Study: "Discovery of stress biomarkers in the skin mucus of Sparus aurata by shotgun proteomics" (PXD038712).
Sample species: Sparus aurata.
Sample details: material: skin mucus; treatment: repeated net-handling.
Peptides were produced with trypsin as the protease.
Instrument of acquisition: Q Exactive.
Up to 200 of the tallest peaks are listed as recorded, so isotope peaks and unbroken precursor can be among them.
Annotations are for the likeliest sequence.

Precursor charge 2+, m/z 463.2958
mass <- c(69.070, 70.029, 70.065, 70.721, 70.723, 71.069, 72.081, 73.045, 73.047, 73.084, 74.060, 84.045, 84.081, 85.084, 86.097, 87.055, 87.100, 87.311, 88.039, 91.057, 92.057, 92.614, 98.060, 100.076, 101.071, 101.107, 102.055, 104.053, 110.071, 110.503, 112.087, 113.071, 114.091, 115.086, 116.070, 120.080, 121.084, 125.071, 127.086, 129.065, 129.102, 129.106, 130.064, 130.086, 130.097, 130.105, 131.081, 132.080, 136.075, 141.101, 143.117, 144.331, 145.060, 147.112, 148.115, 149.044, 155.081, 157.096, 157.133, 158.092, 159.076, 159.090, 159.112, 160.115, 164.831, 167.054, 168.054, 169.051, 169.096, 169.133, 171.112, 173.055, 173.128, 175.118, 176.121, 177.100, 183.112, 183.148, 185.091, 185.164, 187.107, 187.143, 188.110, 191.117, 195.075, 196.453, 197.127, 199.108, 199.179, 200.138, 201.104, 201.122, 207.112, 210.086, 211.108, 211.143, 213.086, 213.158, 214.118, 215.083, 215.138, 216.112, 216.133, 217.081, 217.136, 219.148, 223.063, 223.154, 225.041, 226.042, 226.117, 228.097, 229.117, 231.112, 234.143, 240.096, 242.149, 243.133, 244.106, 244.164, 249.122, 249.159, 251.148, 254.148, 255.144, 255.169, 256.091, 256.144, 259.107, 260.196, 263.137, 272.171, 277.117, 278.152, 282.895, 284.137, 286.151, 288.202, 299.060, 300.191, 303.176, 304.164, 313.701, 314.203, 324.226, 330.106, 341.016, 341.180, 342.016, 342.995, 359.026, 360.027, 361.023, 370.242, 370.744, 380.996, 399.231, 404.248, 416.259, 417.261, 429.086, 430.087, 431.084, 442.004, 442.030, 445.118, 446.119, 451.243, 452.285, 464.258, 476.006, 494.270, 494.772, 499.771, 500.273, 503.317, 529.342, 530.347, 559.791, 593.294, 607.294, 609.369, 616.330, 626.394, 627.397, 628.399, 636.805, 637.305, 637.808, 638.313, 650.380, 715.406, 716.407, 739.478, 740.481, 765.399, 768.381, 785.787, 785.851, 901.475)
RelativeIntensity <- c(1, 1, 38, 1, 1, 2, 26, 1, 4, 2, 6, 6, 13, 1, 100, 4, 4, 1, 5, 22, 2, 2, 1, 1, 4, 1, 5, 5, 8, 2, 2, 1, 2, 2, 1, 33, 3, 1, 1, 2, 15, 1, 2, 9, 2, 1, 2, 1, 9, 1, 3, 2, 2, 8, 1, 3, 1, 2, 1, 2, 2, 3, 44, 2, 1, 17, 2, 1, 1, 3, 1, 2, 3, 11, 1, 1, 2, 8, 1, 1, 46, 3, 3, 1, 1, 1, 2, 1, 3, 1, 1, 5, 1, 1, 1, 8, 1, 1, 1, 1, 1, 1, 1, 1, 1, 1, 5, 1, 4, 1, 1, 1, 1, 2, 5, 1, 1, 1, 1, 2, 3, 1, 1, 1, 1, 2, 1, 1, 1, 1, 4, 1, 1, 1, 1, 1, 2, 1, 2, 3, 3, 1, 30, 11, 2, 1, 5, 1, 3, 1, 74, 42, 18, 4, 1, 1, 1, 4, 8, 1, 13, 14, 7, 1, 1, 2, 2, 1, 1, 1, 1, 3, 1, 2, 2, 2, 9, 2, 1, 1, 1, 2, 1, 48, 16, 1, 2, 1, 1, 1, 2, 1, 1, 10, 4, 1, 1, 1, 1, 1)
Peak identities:
y1 +R: 175.118
y2 +Q: 303.176
y3 +L: 416.259
y4 +L: 529.342
y5 +P: 626.394
y5++: 313.701
y6 +L: 739.478
y6++: 370.242
b2 +SV: 187.107
b3 +L: 300.191
y1-NH3: 158.092
y2-NH3: 286.151
y3-NH3: 399.231
y5-NH3: 609.369
b2-H2O: 169.096
a2: 159.112
LP-CO internal: 183.148
VL-CO internal: 185.164
LP internal: 211.143
VL internal: 213.158
LQ internal: 242.149
LPL internal: 324.226
PLLQ internal: 452.285
imm P: 70.065
imm V: 72.081
imm Q-NH3: 84.045
imm L/I: 86.097
imm Q: 101.071
imm R-NH3: 112.087
imm P isotope: 71.069
imm V isotope: 73.084
imm L/I isotope: 87.100
a2 isotope: 160.115
y1 isotope: 176.121
b2 isotope: 188.110
y5++ isotope: 314.203
y6++ isotope: 370.744
y3 isotope: 417.261
y4 isotope: 530.347
y5 isotope: 627.397
y5 2nd isotope: 628.399
y6 isotope: 740.481
Proposed peptide: SVLPLLQR
Estimated probability: 0.99
PTMs: none
Theoretical neutral mass: 924.5757 Da
Precursor error: +1.5 ppm
Backbone bonds with an ion: 6 of 7
Organism: Sparus aurata